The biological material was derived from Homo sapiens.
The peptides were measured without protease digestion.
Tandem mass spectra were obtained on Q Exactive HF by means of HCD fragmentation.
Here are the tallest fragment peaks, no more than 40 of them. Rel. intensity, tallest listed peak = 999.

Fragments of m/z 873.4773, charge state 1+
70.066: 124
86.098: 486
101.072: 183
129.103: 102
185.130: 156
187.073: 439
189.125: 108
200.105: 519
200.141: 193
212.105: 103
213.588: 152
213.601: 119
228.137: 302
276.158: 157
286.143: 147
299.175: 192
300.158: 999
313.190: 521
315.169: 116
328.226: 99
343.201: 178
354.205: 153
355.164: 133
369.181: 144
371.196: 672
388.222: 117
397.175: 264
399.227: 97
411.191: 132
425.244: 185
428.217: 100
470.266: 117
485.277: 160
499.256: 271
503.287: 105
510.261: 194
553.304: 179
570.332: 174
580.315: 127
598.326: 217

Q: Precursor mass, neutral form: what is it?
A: (m/z − 1.00728) × 1 = 872.470 Da.

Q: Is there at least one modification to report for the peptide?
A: The answer is no.

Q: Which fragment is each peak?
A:
189.125: y2
276.158: y3
503.287: y5
187.073: b2
300.158: b3
371.196: b4
499.256: b5
598.326: b6
485.277: y5-H2O
580.315: b6-H2O
343.201: a4
570.332: a6
185.130: internal LA
200.105: internal AQ
200.141: internal QV-CO
228.137: internal QV
299.175: internal AQV
313.190: internal LAQ
315.169: internal QVS
86.098: immonium L/I
101.072: immonium Q

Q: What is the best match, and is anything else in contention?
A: GELAQVSGL
Certainty: 99%